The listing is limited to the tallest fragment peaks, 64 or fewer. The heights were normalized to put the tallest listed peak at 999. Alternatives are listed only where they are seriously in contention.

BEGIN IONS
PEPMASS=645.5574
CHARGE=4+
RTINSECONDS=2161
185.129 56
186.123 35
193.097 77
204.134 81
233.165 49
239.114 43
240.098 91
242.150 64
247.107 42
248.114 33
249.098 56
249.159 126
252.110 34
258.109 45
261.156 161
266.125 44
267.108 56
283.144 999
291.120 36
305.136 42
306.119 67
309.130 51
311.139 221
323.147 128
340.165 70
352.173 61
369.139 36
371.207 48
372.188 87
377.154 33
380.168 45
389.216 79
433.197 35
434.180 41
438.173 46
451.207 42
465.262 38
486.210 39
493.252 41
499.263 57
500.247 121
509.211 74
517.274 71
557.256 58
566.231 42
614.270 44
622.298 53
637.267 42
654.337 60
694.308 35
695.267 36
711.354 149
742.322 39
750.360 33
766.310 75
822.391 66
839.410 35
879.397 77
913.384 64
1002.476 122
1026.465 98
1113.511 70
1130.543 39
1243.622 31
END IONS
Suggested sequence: FYLAGNHEQEFLQYQH[Carbamidomethyl]QQGGK
Estimated confidence: 0.75
Peak annotations:
185.129  LA internal
186.123  y2-H2O
204.134  y2
239.114  HE-CO internal
240.098  EQ-H2O internal
242.150  LQ internal
249.098  HE-H2O internal
252.110  NH internal
258.109  EQ internal
261.156  y3
267.108  HE internal
283.144  a2
309.130  GNH internal
311.139  b2
323.147  QH[Carbamidomethyl] internal
371.207  y4-H2O
372.188  y4-NH3
380.168  AGNH internal
389.216  y4
438.173  GNHE internal
451.207  QH[Carbamidomethyl]Q internal
486.210  YQH[Carbamidomethyl] internal
500.247  y5-NH3
509.211  NHEQ internal
517.274  y5
557.256  y9-NH3 2+
614.270  QYQH[Carbamidomethyl] internal
711.354  y6
822.391  y7-NH3
839.410  y7
1002.476  y8
1113.511  y9-NH3
1130.543  y9
1243.622  y10

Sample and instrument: The peptides result from digestion with trypsin. MS/MS fragmentation: HCD.